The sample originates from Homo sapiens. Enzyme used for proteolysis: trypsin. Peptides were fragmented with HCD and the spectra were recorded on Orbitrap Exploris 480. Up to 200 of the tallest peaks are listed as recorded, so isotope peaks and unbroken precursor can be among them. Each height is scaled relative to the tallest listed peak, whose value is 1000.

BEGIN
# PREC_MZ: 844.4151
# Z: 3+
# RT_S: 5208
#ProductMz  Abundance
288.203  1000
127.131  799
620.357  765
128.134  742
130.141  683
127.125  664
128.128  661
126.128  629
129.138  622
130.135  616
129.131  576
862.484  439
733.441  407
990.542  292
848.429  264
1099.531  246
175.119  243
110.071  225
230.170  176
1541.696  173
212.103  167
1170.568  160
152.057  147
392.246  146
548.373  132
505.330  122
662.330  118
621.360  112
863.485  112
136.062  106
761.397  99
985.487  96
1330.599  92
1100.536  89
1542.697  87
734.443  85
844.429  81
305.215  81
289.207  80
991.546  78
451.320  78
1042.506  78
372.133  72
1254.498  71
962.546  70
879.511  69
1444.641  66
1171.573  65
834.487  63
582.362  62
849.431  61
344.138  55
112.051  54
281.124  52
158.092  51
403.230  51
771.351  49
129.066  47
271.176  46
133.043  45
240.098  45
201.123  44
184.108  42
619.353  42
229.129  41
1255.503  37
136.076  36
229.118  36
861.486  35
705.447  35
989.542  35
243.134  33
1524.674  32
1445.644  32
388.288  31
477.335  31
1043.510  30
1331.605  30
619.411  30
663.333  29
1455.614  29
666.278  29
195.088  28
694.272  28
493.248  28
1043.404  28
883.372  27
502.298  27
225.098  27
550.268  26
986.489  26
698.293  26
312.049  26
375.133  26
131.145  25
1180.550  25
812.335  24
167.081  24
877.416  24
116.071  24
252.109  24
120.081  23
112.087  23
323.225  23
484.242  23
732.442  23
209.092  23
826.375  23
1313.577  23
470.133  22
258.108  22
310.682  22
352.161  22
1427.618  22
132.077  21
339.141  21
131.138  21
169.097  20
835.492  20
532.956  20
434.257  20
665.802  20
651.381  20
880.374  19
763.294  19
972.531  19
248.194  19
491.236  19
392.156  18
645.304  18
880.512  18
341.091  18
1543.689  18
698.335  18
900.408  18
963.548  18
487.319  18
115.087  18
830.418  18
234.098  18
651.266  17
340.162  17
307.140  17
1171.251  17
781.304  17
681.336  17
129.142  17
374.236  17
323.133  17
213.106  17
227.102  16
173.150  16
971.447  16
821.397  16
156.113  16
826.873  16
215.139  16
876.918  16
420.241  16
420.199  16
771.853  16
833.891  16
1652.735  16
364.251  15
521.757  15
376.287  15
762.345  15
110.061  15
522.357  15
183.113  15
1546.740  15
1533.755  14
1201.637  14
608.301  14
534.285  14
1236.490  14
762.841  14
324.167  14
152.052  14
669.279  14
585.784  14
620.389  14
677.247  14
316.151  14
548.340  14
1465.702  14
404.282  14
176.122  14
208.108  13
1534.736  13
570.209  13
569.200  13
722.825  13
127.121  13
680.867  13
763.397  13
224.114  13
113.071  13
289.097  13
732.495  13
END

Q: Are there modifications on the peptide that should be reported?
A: Yes, namely a TMTpro tag on the N-terminus, carbamidomethylation on C9 and carbamidomethylation on C16.

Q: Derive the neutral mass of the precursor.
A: 2530.223 Da [(m/z − 1.00728) × 3].

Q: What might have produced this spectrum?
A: (tmtpro)-SIDLEQPNC(cam)AGGHSVC(cam)VDLR, probability 99%

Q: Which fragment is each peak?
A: y2 at 288.203, tag reporter at 127.131, b3 at 620.357, tag reporter at 128.134, tag reporter at 130.141, tag reporter at 127.125, tag reporter at 128.128, tag reporter at 126.128, tag reporter at 129.138, tag reporter at 130.135, tag reporter at 129.131, b5 at 862.484, b4 at 733.441, b6 at 990.542, y7 at 848.429, y10 at 1099.531, y1 at 175.119, imm. H at 110.071, y14 at 1541.696, int. PN at 212.103, y11 at 1170.568, b1 at 392.246, b2 at 505.330, y5 at 662.330, b3 iso1 at 621.360, b5 iso1 at 863.485, y6 at 761.397, y8 at 985.487, y12 at 1330.599, y10 iso1 at 1100.536, y14 iso1 at 1542.697, b4 iso1 at 734.443, intact tag at 305.215, y2 iso1 at 289.207, b6 iso1 at 991.546, y9 at 1042.506, int. PNC(cam) at 372.133, a6 at 962.546, y13 at 1444.641, y11 iso1 at 1171.573, a5 at 834.487, y7 iso1 at 849.431, y1-NH3 at 158.092, y3 at 403.230, y14++ at 771.351, int. AG at 129.066, y2-NH3 at 271.176, imm. C(cam) at 133.043, int. EQ-H2O at 240.098, int. ID-CO at 201.123, int. PN-CO at 184.108, int. ID at 229.118, a4 at 705.447, int. LE at 243.134, y14-NH3 at 1524.674, y13 iso1 at 1445.644, a2 at 477.335, y9 iso1 at 1043.510, y12 iso1 at 1331.605, y5 iso1 at 663.333, int. GH at 195.088, y8++ at 493.248, y4 at 502.298, int. HS at 225.098, y10++ at 550.268, y8 iso1 at 986.489, int. C(cam)VD at 375.133, tag reporter at 131.145, b14-NH3++ at 877.416, int. GGH at 252.109, imm. R-NH3 at 112.087, y8-H2O++ at 484.242, y15-H2O++ at 826.375, y12-NH3 at 1313.577, int. EQ at 258.108, y13-NH3 at 1427.618, int. GGHS at 339.141, tag reporter at 131.138, a5 iso1 at 835.492, y12++ at 665.802, b6-H2O at 972.531, y5-NH3 at 645.304, y14 iso2 at 1543.689, a6 iso1 at 963.548, b2-H2O at 487.319, y7-H2O at 830.418, int. QPN at 340.162, tag reporter at 129.142, int. PN iso1 at 213.106, y15-H2O++ iso1 at 826.873, int. LE-CO at 215.139, b14-H2O++ at 876.918, y14++ iso1 at 771.853, b13-NH3++ at 833.891, y15-NH3 at 1652.735, a1 at 364.251, y9++ at 521.757, y14-H2O++ at 762.345, b12 at 1546.740, b8 at 1201.637, y14-H2O++ iso1 at 762.841, int. HSV at 324.167, y11++ at 585.784, y1 iso1 at 176.122, y13++ at 722.825, tag reporter at 127.121, int. C(cam)AG at 289.097

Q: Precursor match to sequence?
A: Referenced to the computed m/z of 844.4149, the error is +0.2 ppm.

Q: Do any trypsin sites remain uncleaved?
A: Zero.

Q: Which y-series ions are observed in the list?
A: y1, y2, y3, y4, y5, y6, y7, y8, y9, y10, y11, y12, y13 and y14.